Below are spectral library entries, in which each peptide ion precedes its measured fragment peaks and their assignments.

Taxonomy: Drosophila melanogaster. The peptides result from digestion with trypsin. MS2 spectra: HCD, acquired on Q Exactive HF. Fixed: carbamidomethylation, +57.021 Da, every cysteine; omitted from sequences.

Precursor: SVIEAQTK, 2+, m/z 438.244
[
{61.769, 311}
{61.785, 279}
{64.389, 287}
{64.407, 301}
{70.066, 1146}
{70.089, 271}
{70.113, 269}
{72.082, 1918} V immonium
{74.061, 2203} T immonium
{84.045, 1105} E-H2O immonium
{84.081, 1017} K-NH3 immonium
{86.097, 10000} L/I immonium
{87.056, 349}
{88.040, 433}
{101.071, 1035} Q immonium
{110.072, 4729}
{114.092, 329}
{120.081, 313}
{129.103, 1633} y1-H2O
{130.087, 291} y1-NH3
{141.102, 297}
{142.123, 444}
{147.113, 1299} y1
{157.061, 280}
{159.113, 8506} a2
{159.127, 383}
{169.134, 1636}
{173.129, 1125}
{175.119, 1663}
{186.124, 713}
{187.107, 1759} b2
{187.144, 2250}
{195.088, 359}
{197.129, 454}
{203.066, 407}
{215.139, 1603}
{219.161, 999}
{219.188, 3179}
{233.132, 2727}
{243.134, 741}
{244.165, 897}
{248.161, 436} y2
{260.197, 299}
{274.246, 282}
{304.114, 336}
{321.682, 326}
{329.152, 292}
{329.191, 1904}
{359.201, 1543}
{370.191, 776}
{406.715, 424}
{447.253, 1599} y4
{458.236, 1200}
{488.243, 461}
{532.311, 360}
{571.325, 337}
{576.302, 1484} y5
{598.291, 305}
{599.280, 346}
{616.305, 1790}
{643.343, 398}
{672.359, 300} y6-NH3
{689.387, 1541} y6
{736.358, 269}
]
Chance of being right: 98%

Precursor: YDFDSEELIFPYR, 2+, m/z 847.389
[
{120.081, 5117} F immonium
{129.102, 393}
{130.086, 268}
{136.076, 5615} Y immonium
{147.113, 405}
{175.119, 2319} y1
{186.123, 361}
{201.123, 324}
{215.138, 333} internal EL-CO
{216.097, 277}
{218.741, 3630}
{218.766, 378}
{226.082, 315}
{233.093, 1674}
{235.111, 862}
{243.133, 402} internal EL
{244.093, 955}
{251.104, 2218} a2
{263.103, 1432} internal DF
{278.149, 267}
{279.098, 4116} b2
{298.139, 935}
{314.041, 1034}
{314.100, 296}
{326.135, 280}
{331.067, 297}
{332.118, 269}
{346.124, 779} internal SEE
{350.132, 370} internal FDS
{372.176, 272} internal EEL
{380.156, 269}
{418.208, 1504} y3-NH3
{420.969, 399}
{435.235, 7065} y3
{440.176, 317}
{442.101, 367}
{459.209, 411} internal SEEL
{461.157, 411}
{541.192, 706} b4
{565.279, 887} y4-NH3
{569.221, 313}
{582.304, 10000} y4
{695.388, 3916} y5
{723.246, 338}
{768.399, 335}
{808.475, 3777} y6
{881.487, 317}
{895.482, 372}
{937.518, 3708} y7
{999.373, 266}
{1008.574, 324}
{1010.503, 369}
{1066.563, 2493} y8
{1067.547, 941}
{1153.587, 4504} y9
{1250.595, 302} y10-H2O
{1268.622, 3958} y10
{1269.601, 1770}
{1415.698, 2454} y11
{1416.676, 1433}
{1530.706, 738} y12
{1531.688, 318}
{1683.552, 787}
{1684.113, 668}
]
Chance of being right: 99%

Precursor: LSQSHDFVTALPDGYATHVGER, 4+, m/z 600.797
[
{169.134, 2445}
{171.113, 3254}
{173.092, 2583}
{175.119, 2040} y1
{181.097, 1711} y3^2+
{185.092, 1350}
{197.129, 1906}
{209.093, 3103}
{213.087, 1761}
{219.952, 3123}
{219.973, 1014}
{227.067, 2649}
{227.102, 1815}
{244.165, 1401}
{245.077, 3374}
{254.150, 1895} internal VTA-H2O
{270.108, 2683} internal PDG
{272.160, 1844} internal VTA
{288.119, 2085}
{325.186, 1041}
{338.096, 1091}
{338.134, 2629}
{342.129, 1769}
{356.107, 1213}
{359.156, 1095}
{361.182, 2421} y3
{374.118, 1562}
{401.190, 1957} y11^3+
{405.177, 1753}
{407.156, 2228} internal DGYA
{425.168, 1107}
{440.212, 1075}
{453.162, 4646}
{458.275, 8354}
{460.253, 2507} y4
{471.169, 2130}
{495.245, 2299} y9^2+
{499.239, 978} b9-H2O^2+
{552.757, 1649} y10^2+
{571.358, 3357}
{572.220, 1180}
{591.297, 2307} b11-H2O^2+
{592.283, 1038} y11-H2O^2+
{594.285, 963}
{597.312, 2686} y5
{620.376, 1011}
{656.363, 1163}
{668.300, 1212} b6
{672.405, 7178}
{698.360, 3362} y6
{735.396, 1238}
{743.444, 5591}
{769.398, 4480} y7
{815.372, 1836} b7
{858.471, 10000}
{914.441, 1703} b8
{929.507, 4988}
{989.487, 3079} y9
{997.476, 1667} b9-H2O
{1003.545, 2131}
{1030.554, 4490}
{1086.523, 2202} b10
{1104.503, 2471} y10
{1201.564, 1593} y11
]
Chance of being right: 99%

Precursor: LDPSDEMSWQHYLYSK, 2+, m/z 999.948
[
{147.113, 3857} y1
{157.097, 1185} internal PS-CO
{173.128, 1819}
{183.112, 1072}
{185.092, 1890} internal PS
{201.123, 3252} a2
{216.134, 1149} y2-H2O
{234.144, 6099} y2
{260.198, 1891}
{282.108, 1697} internal DPS-H2O
{283.105, 1161}
{300.119, 5356} internal DPS
{347.228, 2788}
{381.105, 1074}
{397.208, 6035} y3
{398.128, 2771}
{399.117, 2446}
{401.167, 1049}
{429.160, 5151} internal PSDE
{460.312, 1558}
{484.205, 2345}
{510.292, 3440} y4
{560.204, 1855} internal PSDEM
{631.252, 1333}
{657.271, 1149} b6
{673.333, 2869}
{793.852, 1046} y12^2+
{802.467, 2402}
{810.416, 4844} y6
{833.335, 1163}
{837.366, 1384} y13^2+
{876.888, 1105} y14-H2O^2+
{877.383, 1763} y14-NH3^2+
{885.894, 10000} y14^2+
{915.555, 1190}
{938.481, 2137} y7
{943.403, 1216} y15^2+
{1018.534, 1562}
{1058.560, 1284}
{1098.431, 1682}
{1124.553, 2817} y8
{1127.634, 1094}
{1171.648, 1733}
{1211.589, 5913} y9
{1241.664, 1582}
{1242.676, 1808}
{1261.496, 2180}
{1262.483, 1138}
{1305.656, 1630}
{1306.667, 1796}
{1342.630, 2996} y10
{1343.615, 2343}
{1374.577, 2198}
{1375.559, 1223}
{1405.710, 1196}
{1418.771, 1387}
{1469.732, 1420}
{1471.718, 2266}
{1537.622, 1674}
{1586.687, 1627} y12
{1673.753, 1851}
{1674.717, 1247}
{1677.813, 1603}
{1770.759, 1320} y14
]
Chance of being right: 99%

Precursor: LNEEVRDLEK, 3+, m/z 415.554
[
{86.097, 3800} L/I immonium
{102.056, 581} E immonium
{104.061, 1061}
{104.070, 572}
{110.072, 160}
{112.087, 326} R-NH3 immonium
{115.087, 303}
{116.071, 508}
{126.210, 142}
{129.103, 1068} y1-H2O
{130.087, 1050} y1-NH3
{147.113, 1333} y1
{157.108, 121}
{158.093, 2757}
{173.128, 159}
{175.119, 10000}
{175.144, 128}
{183.113, 504}
{196.144, 355}
{197.129, 453}
{211.108, 280} b2-NH3
{214.155, 743}
{216.098, 331}
{219.886, 1260}
{224.140, 659}
{225.123, 156}
{228.134, 150} b2
{241.166, 182}
{242.150, 563}
{244.093, 164}
{258.145, 377} y2-H2O
{271.175, 402}
{272.173, 372}
{288.203, 379}
{330.688, 122} y5^2+
{338.220, 750}
{339.203, 459}
{357.214, 130}
{380.228, 185} y6^2+
{381.169, 143}
{381.224, 4194}
{382.208, 1517}
{384.687, 132}
{389.238, 378} y3
{398.251, 8600}
{399.235, 4508}
{399.295, 162}
{444.743, 167} y7^2+
{500.260, 174} y8-H2O^2+
{509.261, 651} y8^2+
{509.771, 280}
{514.258, 155}
{549.265, 127}
{557.773, 693} y9-NH3^2+
{566.286, 903} y9^2+
{611.282, 150}
{613.329, 127}
{726.308, 152}
{743.339, 326}
{759.432, 187} y6
{853.404, 123}
{888.477, 332} y7
{968.438, 311}
{985.461, 489}
]
Chance of being right: 99%

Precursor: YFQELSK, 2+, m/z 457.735
[
{70.066, 2430}
{72.082, 2631}
{84.045, 1280} E-H2O immonium
{84.081, 902} K-NH3 immonium
{86.097, 1975} L/I immonium
{101.072, 986} Q immonium
{102.055, 487} E immonium
{114.563, 1185}
{114.574, 619}
{119.050, 210}
{120.081, 3546} F immonium
{129.066, 237}
{129.103, 1899} y1-H2O
{130.086, 570} y1-NH3
{136.076, 10000} Y immonium
{141.102, 207}
{147.113, 898} y1
{157.097, 871}
{158.093, 390}
{175.119, 9387}
{185.092, 997}
{197.129, 1171}
{202.108, 793}
{207.113, 1069}
{215.139, 459}
{216.134, 227} y2-H2O
{219.550, 1148}
{219.577, 457}
{234.145, 1017} y2
{240.099, 213}
{245.125, 233}
{257.161, 203}
{258.108, 499}
{266.151, 463}
{274.188, 414}
{276.134, 639}
{283.144, 2985} a2
{284.161, 1319}
{301.187, 462}
{341.147, 212}
{347.232, 725} y3
{353.182, 226} internal QEL-H2O
{354.212, 1065}
{358.183, 213}
{371.195, 338} internal QEL
{371.241, 400}
{379.208, 1042}
{398.239, 524}
{405.176, 537} internal FQE
{423.236, 1061}
{424.219, 1056}
{428.262, 3382}
{437.704, 421}
{438.201, 235}
{440.264, 1756}
{441.247, 5464}
{476.272, 531} y4
{586.321, 617} y5-H2O
{587.306, 1145} y5-NH3
{589.320, 224}
{604.328, 1095} y5
{660.353, 589}
{751.399, 601} y6
{752.393, 215}
]
Chance of being right: 99%